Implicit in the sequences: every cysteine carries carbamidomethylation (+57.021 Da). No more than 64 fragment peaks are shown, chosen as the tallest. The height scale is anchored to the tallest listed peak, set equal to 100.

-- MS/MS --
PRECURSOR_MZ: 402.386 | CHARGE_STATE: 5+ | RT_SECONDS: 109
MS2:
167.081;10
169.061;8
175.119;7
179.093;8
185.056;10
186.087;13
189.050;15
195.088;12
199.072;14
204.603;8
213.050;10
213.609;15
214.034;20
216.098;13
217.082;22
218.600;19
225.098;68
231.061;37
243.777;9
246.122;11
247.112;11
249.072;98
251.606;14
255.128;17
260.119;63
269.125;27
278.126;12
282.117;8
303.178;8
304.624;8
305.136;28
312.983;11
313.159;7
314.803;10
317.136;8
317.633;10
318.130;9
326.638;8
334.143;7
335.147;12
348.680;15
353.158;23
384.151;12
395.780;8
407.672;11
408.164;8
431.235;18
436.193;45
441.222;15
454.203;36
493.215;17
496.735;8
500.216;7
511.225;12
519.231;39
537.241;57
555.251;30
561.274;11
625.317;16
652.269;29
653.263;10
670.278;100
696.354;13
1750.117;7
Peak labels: 175.119 is y1 +R | 303.178 is y2 +Q | 431.235 is y3 +Q | 625.317 is y5 +GH | 313.159 is y5++ | 696.354 is y6 +A | 348.680 is y6++ | 441.222 is y8++ +GQ | 225.098 is b2 +HS | 282.117 is b3 +G | 407.672 is b9++ | 314.803 is b10+++ +Q | 500.216 is b11++ +G | 496.735 is y9-NH3++ | 408.164 is b5-H2O
Possible peptides:
#1 HSGSGHGHGQGQGQAGHQQR (prob. 99%)
Chemical formula: C78H118N36O28 | Share of listed intensity explained: 17% | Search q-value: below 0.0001 | From protein: Filaggrin-2 (Flg2, Q2VIS4) | Neutral mass: 2006.894 Da

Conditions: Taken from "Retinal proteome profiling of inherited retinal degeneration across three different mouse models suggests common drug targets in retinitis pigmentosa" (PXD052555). Species: Mus musculus. Retinal proteomes of inherited retinal degeneration mouse models were compared with age- and sex-matched wild-type mice to find shared disease pathways and possible drug targets in retinitis pigmentosa. This set holds the rd10 cohort reared in darkness to postnatal day 28, then moved to cyclic light and sampled at postnatal day 38, with 6 rd10 and 6 wild-type retinas analysed by data-dependent acquisition. Sample conditions: material: retina; genotype: Pde6b rd10 homozygous; health: retinitis pigmentosa model; time: postnatal day 38; setting: dark rearing to postnatal day 28, then cyclic light rearing for 9 days; sex: male. The sample was digested using trypsin. The fragmentation method was HCD, and the measurements were made on Q Exactive.